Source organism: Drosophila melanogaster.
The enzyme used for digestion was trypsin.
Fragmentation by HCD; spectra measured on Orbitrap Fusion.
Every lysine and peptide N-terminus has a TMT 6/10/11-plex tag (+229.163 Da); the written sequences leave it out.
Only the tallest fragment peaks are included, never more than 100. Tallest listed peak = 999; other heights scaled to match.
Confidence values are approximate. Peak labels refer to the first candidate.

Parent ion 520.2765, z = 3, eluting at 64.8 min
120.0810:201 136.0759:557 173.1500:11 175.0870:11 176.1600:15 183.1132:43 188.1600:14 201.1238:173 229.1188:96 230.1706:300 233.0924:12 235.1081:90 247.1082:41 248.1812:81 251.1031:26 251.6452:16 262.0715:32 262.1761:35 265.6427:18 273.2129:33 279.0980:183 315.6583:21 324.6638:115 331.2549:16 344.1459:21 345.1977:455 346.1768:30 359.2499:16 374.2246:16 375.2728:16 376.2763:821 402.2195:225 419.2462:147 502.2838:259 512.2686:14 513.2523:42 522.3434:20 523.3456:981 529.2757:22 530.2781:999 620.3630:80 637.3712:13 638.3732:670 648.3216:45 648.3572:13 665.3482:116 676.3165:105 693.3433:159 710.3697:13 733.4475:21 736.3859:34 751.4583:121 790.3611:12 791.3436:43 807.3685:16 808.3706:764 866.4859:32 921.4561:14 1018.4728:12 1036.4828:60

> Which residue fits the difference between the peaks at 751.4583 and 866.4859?
A residue mass of 115.0269, that of aspartate (D), matches the observed gap of 115.0276.

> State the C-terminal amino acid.
Lysine, written K.

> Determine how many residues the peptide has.
A total of 9 residues.

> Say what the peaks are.
- 376.2763: y1 +K
- 523.3456: y2 +F
- 262.1761: y2^2
- 638.3732: y3 +D
- 751.4583: y4 +L
- 866.4859: y5 +D
- 345.1977: b1 +D
- 402.2195: b2 +G
- 530.2781: b3 +Q
- 693.3433: b4 +Y
- 808.3706: b5 +D
- 921.4561: b6 +L
- 1036.4828: b7 +D
- 359.2499: y1-17
- 620.3630: y3-18
- 733.4475: y4-18
- 512.2686: b3-18
- 513.2523: b3-17
- 676.3165: b4-17
- 790.3611: b5-18
- 791.3436: b5-17
- 1018.4728: b7-18
- 374.2246: a2
- 502.2838: a3
- 665.3482: a4
- 201.1238: internal DL-28
- 229.1188: internal DL
- 251.1031: internal YD-28
- 279.0980: internal YD
- 344.1459: internal DLD
- 120.0810: imm(F)
- 136.0759: imm(Y)
- 230.1706: cleaved tag

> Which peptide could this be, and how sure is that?
#1 DGQYDLDFK, confident, 99%

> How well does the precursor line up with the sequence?
Expected m/z 520.2766; deviation -0.3 ppm.